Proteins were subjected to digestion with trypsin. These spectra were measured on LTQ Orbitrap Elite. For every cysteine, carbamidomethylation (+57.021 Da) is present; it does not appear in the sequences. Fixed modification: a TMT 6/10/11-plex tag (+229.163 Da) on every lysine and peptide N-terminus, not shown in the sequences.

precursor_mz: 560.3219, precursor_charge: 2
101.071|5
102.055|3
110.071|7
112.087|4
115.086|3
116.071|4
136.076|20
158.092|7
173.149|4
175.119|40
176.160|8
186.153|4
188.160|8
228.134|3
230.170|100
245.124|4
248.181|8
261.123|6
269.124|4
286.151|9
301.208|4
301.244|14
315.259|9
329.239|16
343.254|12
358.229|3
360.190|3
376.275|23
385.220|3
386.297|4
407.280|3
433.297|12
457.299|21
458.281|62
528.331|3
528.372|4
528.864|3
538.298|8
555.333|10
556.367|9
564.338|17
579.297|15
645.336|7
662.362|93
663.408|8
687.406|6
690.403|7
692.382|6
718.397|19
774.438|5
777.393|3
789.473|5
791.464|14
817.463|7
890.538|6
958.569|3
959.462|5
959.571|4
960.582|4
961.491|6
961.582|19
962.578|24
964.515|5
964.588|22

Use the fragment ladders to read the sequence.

From precursor m/z 560.3219 and charge 2+, the neutral mass comes to 1118.629 Da.

y ladder, starting at 19.018 for water plus a proton, read from the C-terminus:
y1 175.119: +156.101 = R
y? 662.362: +487.243 = a stretch that the mass alone does not identify
y? 777.393: +115.031 = D
Remainder from the last y ion to MH+: 342.24 = L/I with the terminal +229.16

b series (read from the N-terminus; start 1.007, a proton):
b1 343.254: +342.247 = L/I with the terminal +229.16
b2 458.281: +115.027 = D
b3 555.333: +97.052 = P
b4 718.397: +163.064 = Y
b5 817.463: +99.066 = V
Gap between the last b ion and the whole peptide (MH+, less water): 284.16 = tentatively Q + R, order unknown

Joining the ladders at b 817.463 and y 175.119: 128.06 = Q

Sequence matched: LDPYVQR (theoretical mass 1118.629 Da). The ladders do not distinguish L from I.

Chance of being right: 99%
Peak identities: 101.071 is imm(Q), 112.087 is imm(R-NH3), 136.076 is imm(Y), 158.092 is y1-NH3, 175.119 is y1, 230.170 is intact tag, 286.151 is y2-NH3, 315.259 is a1, 343.254 is b1, 360.190 is int(PYV), 385.220 is y3-NH3, 458.281 is b2, 555.333 is b3, 645.336 is y5-NH3, 662.362 is y5, 690.403 is a4, 718.397 is b4, 777.393 is y6, 789.473 is a5, 817.463 is b5